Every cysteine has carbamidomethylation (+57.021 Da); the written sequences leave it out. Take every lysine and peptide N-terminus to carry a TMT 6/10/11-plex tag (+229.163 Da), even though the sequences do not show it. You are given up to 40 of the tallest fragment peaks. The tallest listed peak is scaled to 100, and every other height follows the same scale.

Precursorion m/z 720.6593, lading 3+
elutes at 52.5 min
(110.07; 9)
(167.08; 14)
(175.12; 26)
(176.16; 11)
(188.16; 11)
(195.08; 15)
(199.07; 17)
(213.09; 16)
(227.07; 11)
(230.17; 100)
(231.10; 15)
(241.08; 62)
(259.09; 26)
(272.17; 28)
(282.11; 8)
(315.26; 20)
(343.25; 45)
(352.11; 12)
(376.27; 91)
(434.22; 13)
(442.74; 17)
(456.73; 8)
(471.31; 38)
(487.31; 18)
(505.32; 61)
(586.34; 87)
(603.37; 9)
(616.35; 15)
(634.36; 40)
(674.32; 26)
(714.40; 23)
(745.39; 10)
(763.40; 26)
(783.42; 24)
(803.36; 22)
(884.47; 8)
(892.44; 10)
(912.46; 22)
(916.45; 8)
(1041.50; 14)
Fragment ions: y1 +K at 376.27, y2 +E at 505.32, y3 +E at 634.36, y4 +E at 763.40, y5 +E at 892.44, b1 +I at 343.25, b2 +Q at 471.31, b3 +D at 586.34, b4 +Q at 714.40, y2-H2O at 487.31, y3-H2O at 616.35, y4-H2O at 745.39, b5-H3PO4 at 783.42, b6-H3PO4 at 912.46, b7-H3PO4 at 1041.50, a1 at 315.26, internal EE-CO at 231.10, internal EE-H2O at 241.08, internal EE at 259.09, whole tag at 230.17
Candidate peptides:
- IQDQS(+79.97)EEEEEEEK | 99%
PTMs: phosphorylation on S5 | Formula: C80[13C]8H141N18[15N]2O40P | Precursor error: +0.0 ppm | Intensity explained: 72% | Bond coverage: 9 of 12 | Protein's organism: Homo sapiens | Neutral mass: 2158.956 Da | Termini: one end was not made by the enzyme

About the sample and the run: Material from Homo sapiens was analysed. Recorded for this sample: strain: KKU-100; material: biliary tract cancer cells; extract: IMAC phosphopeptide enrichment. Cleavage enzyme: trypsin. Run on Q Exactive.